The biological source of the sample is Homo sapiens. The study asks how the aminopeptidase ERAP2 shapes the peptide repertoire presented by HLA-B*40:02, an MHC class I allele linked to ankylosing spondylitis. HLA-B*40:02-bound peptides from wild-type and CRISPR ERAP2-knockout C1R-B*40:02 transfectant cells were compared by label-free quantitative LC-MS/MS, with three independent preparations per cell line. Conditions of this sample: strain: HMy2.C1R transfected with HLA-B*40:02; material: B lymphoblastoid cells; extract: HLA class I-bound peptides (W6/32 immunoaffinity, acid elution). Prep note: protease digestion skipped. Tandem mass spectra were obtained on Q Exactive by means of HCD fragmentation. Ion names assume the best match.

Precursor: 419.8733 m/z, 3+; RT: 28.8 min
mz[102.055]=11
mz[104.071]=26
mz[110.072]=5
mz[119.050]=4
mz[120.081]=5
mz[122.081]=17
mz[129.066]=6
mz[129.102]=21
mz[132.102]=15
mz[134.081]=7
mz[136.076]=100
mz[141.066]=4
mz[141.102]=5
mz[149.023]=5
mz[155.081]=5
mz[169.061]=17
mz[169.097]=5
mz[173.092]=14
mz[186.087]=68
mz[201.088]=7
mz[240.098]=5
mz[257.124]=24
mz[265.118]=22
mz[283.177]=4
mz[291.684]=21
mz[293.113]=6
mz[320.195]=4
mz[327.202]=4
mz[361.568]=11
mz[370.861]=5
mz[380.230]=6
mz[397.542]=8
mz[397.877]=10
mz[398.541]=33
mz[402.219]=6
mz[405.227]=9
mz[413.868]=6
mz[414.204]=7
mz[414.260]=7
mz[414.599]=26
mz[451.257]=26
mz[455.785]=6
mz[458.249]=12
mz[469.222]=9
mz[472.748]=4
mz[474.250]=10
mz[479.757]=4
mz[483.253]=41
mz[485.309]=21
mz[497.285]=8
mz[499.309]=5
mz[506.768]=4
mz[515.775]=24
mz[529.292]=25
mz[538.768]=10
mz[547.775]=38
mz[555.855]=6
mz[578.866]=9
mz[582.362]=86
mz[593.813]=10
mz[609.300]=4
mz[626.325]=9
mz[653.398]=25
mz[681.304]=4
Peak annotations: 469.222 is y3 +FRM[Oxidation] | 681.304 is y5 +PD | 483.253 is y7++ +KR | 547.775 is y8++ +E | 293.113 is b2 +YE | 405.227 is y3-CH4SO | 451.257 is y7-CH4SO++ | 474.250 is y7-H2O++ | 515.775 is y8-CH4SO++ | 538.768 is y8-H2O++ | 265.118 is a2 | 398.541 is p-CH4SO+++ | 413.868 is p-H2O+++ | 497.285 is internal-KRPD | 102.055 is E immonium | 120.081 is F immonium | 136.076 is Y immonium | 414.204 is p-H2O+++ isotope
Best candidate: YEKRPDFRM[Oxidation] (almost certain)
Monoisotopic mass: 1256.5972 Da; Mass error: +0.7 ppm; Explained intensity: 38%; Bond coverage: 4 of 8; Protein match: Chromatin assembly factor 1 subunit A (CHAF1A, Q13111); Position in protein: 808-816; Taxon: Homo sapiens; Precursor neutral mass: 1256.598 Da; Order not shown by the fragments: K3-R4, P5-D6, F7-M9